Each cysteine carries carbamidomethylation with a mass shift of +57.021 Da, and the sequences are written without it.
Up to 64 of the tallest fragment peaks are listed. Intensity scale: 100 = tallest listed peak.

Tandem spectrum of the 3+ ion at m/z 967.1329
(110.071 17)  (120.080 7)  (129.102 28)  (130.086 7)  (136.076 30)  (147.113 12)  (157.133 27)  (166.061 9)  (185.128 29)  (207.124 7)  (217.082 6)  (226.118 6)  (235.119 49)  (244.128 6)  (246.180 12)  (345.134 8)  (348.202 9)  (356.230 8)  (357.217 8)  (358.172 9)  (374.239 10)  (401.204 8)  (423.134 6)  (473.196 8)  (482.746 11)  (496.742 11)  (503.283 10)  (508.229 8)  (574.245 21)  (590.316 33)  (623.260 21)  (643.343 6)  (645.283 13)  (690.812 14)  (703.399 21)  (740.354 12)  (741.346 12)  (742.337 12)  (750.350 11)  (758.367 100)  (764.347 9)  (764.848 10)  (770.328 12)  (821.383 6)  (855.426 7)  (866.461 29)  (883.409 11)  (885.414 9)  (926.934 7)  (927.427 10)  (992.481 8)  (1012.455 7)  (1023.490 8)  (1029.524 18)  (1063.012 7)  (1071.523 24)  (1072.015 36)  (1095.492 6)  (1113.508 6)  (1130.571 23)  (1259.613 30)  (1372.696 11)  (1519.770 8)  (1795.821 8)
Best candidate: LATDKNDPHLCDFIETYYLSEQVK
Estimated confidence: 99%
Formula: C129H195N31O43S
Bond coverage: 18 of 23
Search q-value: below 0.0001
Organism: Mus musculus
Measured neutral mass: 2898.377 Da
Stretches of unproven order: L1-A2, T3-D4, K5-N6, L10-D12
Ions assigned: imm H = 110.071; imm F = 120.080; y1-H2O = 129.102; y1-NH3 = 130.086; imm Y = 136.076; y1 = 147.113; a2 = 157.133; b2 = 185.128; internal PH-CO = 207.124; internal TD = 217.082; internal PH = 235.119; internal DK = 244.128; y2 = 246.180; internal PHL = 348.202; y3-H2O = 356.230; y3-NH3 = 357.217; internal DKN = 358.172; y3 = 374.239; b4 = 401.204; internal CDF = 423.134; internal DKND = 473.196; b9^2 = 496.742; y4 = 503.283; y5 = 590.316; internal PHLCD = 623.260; b6 = 643.343; b12^2 = 690.812; y6 = 703.399; b7-H2O = 740.354; b7-NH3 = 741.346; b7 = 758.367; b13^2 = 764.347; b13^2 iso1 = 764.848; internal PHLCDF = 770.328; b8 = 855.426; y7 = 866.461; b15^2 = 885.414; b16-H2O^2 = 926.934; b16-NH3^2 = 927.427; b9 = 992.481; y8 = 1029.524; y17-NH3^2 = 1063.012; y17^2 = 1071.523; y9 = 1130.571; y10 = 1259.613; y11 = 1372.696; y12 = 1519.770

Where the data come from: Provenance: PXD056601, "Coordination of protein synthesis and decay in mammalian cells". Sample origin: Mus musculus. For digestion, trypsin was used. Spectra were acquired by HCD fragmentation; the instrument was Orbitrap Exploris 480.